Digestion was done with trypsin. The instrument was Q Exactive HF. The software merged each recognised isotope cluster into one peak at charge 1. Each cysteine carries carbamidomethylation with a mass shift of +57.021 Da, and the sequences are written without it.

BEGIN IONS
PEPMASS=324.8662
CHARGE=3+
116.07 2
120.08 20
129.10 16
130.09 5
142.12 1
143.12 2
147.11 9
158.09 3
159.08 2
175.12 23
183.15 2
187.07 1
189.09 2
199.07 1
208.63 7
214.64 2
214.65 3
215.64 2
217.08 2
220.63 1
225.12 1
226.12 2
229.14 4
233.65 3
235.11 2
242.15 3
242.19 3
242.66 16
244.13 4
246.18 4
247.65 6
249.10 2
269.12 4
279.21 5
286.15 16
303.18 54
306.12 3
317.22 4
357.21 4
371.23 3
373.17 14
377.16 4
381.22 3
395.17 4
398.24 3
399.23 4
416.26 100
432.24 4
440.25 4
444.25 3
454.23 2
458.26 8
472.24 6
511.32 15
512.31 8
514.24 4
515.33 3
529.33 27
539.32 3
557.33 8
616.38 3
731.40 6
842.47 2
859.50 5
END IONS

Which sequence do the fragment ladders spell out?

Precursor at m/z 324.8662 and 3+, hence neutral mass 971.577 Da.

We read the y series from the C-terminus, starting from water plus a proton (19.018):
y1 175.12: +156.10 = R
y2 303.18: +128.06 = Q
y3 416.26: +113.08 = L/I
y4 515.33: +99.07 = V
y5 616.38: +101.05 = T
y6 731.40: +115.02 = D
y7 859.50: +128.10 = K
Step from the last y ion to MH+: 113.08 = L/I

b-ion ladder, read starting at the N-terminus, from a single proton (1.007):
b2 242.19: +241.18 = possibly K + L/I
b3 357.21: +115.02 = D
b4 458.26: +101.05 = T
b5 557.33: +99.07 = V
From: last b ion; to: whole peptide (MH+ - H2O); difference: 397.24 = residues not identified by this step

Matched to IKDTVLQR, 971.576 Da calc. Caveat: nothing in these steps tells L from I.

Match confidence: 0.99
Fragment assignments:
175.12: y1 +R
303.18: y2 +Q
416.26: y3 +L
208.63: y3^2
515.33: y4 +V
616.38: y5 +T
731.40: y6 +D
859.50: y7 +K
242.19: b2 +IK
357.21: b3 +D
458.26: b4 +T
557.33: b5 +V
158.09: y1-17
286.15: y2-17
399.23: y3-17
842.47: y7-17
440.25: b4-18
220.63: b4-18^2
539.32: b5-18
529.33: a5
189.09: int. DT-28
199.07: int. DT-18
217.08: int. DT
242.15: int. LQ
244.13: int. KD
444.25: int. KDTV